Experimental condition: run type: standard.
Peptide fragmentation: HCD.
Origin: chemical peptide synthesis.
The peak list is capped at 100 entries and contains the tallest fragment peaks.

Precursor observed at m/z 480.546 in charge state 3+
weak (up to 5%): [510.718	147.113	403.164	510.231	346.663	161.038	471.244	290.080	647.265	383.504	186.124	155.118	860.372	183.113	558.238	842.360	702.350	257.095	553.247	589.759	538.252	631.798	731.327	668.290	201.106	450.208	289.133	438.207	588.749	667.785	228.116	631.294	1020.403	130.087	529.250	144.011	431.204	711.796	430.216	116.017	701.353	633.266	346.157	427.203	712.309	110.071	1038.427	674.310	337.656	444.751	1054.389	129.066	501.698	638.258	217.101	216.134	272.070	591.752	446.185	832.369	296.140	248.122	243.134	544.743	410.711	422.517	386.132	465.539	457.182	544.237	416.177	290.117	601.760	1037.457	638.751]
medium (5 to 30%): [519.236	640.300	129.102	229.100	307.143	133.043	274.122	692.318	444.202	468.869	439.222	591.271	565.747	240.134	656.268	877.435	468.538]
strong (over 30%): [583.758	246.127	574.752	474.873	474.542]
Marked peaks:
y_1 +K: 147.113
y_2 +C[+57.0215]: 307.143
y_3 +H: 444.202
y_4 +F: 591.271
y_4²⁺: 296.140
y_5 +T: 692.318
y_5²⁺: 346.663
y_6²⁺ +K: 410.711
y_7 +G: 877.435
y_7²⁺: 439.222
y_8 +C[+57.0215]: 1037.457
y_8²⁺: 519.236
y_9²⁺ +E: 583.758
y_10²⁺ +I: 640.300
y_10³⁺: 427.203
b_2 +C[+57.0215]I: 274.122
b_3 +E: 403.164
b_10²⁺: 647.265
y_1-H2O: 129.102
y_1-NH3: 130.087
y_2-H2O: 289.133
y_2-NH3: 290.117
y_5-H2O: 674.310
y_5-H2O²⁺: 337.656
y_7-H2O²⁺: 430.216
y_8-H2O²⁺: 510.231
y_8-NH3²⁺: 510.718
y_9-H2O²⁺: 574.752
y_10-H2O²⁺: 631.294
b_7-H2O²⁺: 416.177
b_9-H2O²⁺: 558.238
b_10-H2O²⁺: 638.258
b_10-NH3²⁺: 638.751
a_1: 133.043
a_2: 246.127
precursor-H2O³⁺: 474.542
precursor-NH3³⁺: 474.873
int(GK): 186.124
int(IE): 243.134
int(EC[+57.0215]-H2O): 272.070
int(EC[+57.0215]): 290.080
int(C[+57.0215]GK): 346.157
Imm-H: 110.071
y_10-H2O²⁺+i: 631.798
ID: C[+57.0215]IEC[+57.0215]GKTFHC[+57.0215]K (99%)
Mods: carbamidomethylation on C1, carbamidomethylation on C4 and carbamidomethylation on C10; Chemical formula: C59H94N18O18S3; Monoisotopic mass: 1438.6156 Da